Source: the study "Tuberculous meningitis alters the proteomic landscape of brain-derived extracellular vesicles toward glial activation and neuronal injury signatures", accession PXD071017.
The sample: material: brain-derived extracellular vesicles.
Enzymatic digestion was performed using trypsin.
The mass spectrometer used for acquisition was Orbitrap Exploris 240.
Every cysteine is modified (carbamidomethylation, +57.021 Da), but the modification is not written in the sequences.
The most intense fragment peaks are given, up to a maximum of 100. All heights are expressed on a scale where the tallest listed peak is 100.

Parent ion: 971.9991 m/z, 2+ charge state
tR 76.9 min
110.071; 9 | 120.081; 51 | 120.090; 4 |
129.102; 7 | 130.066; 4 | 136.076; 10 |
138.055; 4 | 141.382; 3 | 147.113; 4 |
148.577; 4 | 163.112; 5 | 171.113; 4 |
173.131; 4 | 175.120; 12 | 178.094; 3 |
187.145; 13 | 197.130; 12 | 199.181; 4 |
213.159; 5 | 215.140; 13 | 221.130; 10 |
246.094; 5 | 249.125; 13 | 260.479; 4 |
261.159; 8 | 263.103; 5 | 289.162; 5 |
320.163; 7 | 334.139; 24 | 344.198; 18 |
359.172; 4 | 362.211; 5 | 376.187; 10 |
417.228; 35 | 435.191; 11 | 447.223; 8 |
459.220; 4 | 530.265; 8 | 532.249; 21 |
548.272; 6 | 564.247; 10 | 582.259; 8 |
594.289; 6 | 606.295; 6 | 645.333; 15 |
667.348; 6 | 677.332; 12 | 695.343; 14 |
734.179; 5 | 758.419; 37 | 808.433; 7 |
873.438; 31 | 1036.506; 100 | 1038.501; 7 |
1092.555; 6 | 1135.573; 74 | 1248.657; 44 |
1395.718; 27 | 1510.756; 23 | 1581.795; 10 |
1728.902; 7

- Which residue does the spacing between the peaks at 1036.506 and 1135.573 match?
  With a residue mass of 99.068, valine (V) matches the gap of 99.067.

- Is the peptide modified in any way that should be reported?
  Yes: deamidation on N10.

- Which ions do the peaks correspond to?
  - 175.120: y1
- 289.162: y2
- 417.228: y3
- 532.249: y4
- 645.333: y5
- 758.419: y6
- 873.438: y7
- 1036.506: y8
- 1135.573: y9
- 1248.657: y10
- 1395.718: y11
- 1510.756: y12
- 1581.795: y13
- 215.140: b2
- 362.211: b3
- 548.272: b5
- 695.343: b6
- 808.433: b7
- 197.130: b2-H2O
- 344.198: b3-H2O
- 530.265: b5-H2O
- 677.332: b6-H2O
- 187.145: a2
- 667.348: a6
- 213.159: LV internal
- 221.130: TF-CO internal
- 249.125: TF internal
- 261.159: FL internal
- 263.103: DF internal
- 320.163: TFA internal
- 334.139: FAD internal
- 376.187: DFL internal
- 435.191: TFAD internal
- 447.223: ADFL internal
- 120.081: Imm-F
- 136.076: Imm-Y

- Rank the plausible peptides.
  ITFADFLVYN(deam)ILDQNR
Estimated confidence: secure

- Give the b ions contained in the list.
  b2, b3, b5, b6 and b7.